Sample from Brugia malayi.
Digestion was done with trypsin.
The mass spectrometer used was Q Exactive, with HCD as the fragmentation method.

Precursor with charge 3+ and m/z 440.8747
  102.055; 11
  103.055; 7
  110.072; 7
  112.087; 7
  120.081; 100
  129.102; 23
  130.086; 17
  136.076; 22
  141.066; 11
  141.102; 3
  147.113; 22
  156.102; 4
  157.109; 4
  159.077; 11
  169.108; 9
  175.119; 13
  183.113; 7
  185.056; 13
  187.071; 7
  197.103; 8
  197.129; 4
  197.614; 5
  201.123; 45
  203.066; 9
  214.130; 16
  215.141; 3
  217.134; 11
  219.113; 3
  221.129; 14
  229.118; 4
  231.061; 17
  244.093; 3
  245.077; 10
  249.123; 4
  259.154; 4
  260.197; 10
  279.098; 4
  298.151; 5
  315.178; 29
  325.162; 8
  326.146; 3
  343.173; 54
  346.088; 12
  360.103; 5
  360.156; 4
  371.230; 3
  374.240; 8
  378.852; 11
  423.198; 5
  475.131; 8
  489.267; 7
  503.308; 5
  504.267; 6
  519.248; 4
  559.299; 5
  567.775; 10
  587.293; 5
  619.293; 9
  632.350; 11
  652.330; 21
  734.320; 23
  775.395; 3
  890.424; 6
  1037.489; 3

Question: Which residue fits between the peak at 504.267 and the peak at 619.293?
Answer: The match is aspartate (D): gap 115.026, residue mass 115.027.

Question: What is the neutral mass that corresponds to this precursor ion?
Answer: 1319.602 Da, calculated as (m/z − 1.00728) × 3.

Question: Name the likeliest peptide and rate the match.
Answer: RGEPFDDDEIK
Confidence: secure, 99%

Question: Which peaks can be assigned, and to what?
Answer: imm(E) 102.055 | imm(R-NH3) 112.087 | imm(F) 120.081 | y1-H2O 129.102 | y1-NH3 130.086 | y1 147.113 | GE-CO internal 159.077 | GE internal 187.071 | b2-NH3 197.103 | DD-CO internal 203.066 | b2 214.130 | DD internal 231.061 | DE internal 245.077 | y2 260.197 | a3 315.178 | b3-H2O 325.162 | b3-NH3 326.146 | b3 343.173 | DDD internal 346.088 | DDE internal 360.103 | PFD internal 360.156 | y3-H2O 371.230 | b4-NH3 423.198 | DDDE internal 475.131 | y4 504.267 | a5 559.299 | b5 587.293 | y5 619.293 | y6 734.320

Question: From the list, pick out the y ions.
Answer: y1, y2, y4, y5 and y6.

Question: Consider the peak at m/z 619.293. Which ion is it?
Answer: Peak m/z 619.293 -> y5: the last 5 residues (DDEIK), charge 1+.